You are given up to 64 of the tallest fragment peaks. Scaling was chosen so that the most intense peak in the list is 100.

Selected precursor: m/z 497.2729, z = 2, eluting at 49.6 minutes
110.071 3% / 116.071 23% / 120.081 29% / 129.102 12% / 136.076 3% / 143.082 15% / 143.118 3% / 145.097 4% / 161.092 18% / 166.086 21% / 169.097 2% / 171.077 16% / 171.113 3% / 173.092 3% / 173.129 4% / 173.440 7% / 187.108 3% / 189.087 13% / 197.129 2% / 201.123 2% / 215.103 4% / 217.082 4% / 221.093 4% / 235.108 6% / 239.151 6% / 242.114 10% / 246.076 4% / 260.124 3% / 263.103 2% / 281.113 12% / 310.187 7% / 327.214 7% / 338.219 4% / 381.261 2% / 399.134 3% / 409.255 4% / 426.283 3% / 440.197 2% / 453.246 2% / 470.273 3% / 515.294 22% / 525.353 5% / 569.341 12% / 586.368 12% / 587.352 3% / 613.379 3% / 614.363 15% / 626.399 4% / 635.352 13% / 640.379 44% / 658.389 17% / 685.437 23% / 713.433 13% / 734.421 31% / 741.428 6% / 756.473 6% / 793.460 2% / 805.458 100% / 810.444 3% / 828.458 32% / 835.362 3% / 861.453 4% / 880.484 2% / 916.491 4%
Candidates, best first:
#1 STAVRVVDF 99%
Formula: C44H72N12O14; Monoisotopic mass: 992.5291 Da; Error: +2.2 ppm; Backbone bonds with an ion: 7 of 8; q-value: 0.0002; From protein: Dual specificity protein kinase CLK2 (CLK2, P49760); Protein positions: 320-328; Taxon: Homo sapiens; Order not fixed by the main ion series: S1-T2
Peak identities: y_7 (805.458), b_8 (828.458), y_6 (734.421), imm(F) (120.081), a_7 (685.437), b_5 (515.294), y_1 (166.086), a_2 (161.092), b_2-H2O (171.077), b_6 (614.363), b_2 (189.087), y_5 (635.352), b_7 (713.433), y_2 (281.113), a_6 (586.368), b_3-H2O (242.114), AVR internal (327.214), TA-CO internal (145.097), VD internal (215.103), VD-CO internal (187.108), AV-CO internal (143.118), AV internal (171.113), RVVD internal (470.273), TA internal (173.092), AVRV internal (426.283), b_3 (260.124), b_8-H2O (810.444), y_2-H2O (263.103)

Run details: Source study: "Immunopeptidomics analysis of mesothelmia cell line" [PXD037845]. Sample species: Homo sapiens. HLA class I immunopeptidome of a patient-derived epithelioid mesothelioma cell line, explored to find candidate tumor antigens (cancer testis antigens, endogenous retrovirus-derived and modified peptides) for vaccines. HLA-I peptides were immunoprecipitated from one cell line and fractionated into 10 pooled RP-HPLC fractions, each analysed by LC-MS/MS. No digest: the peptides were measured without adding a protease. Run on Orbitrap Fusion.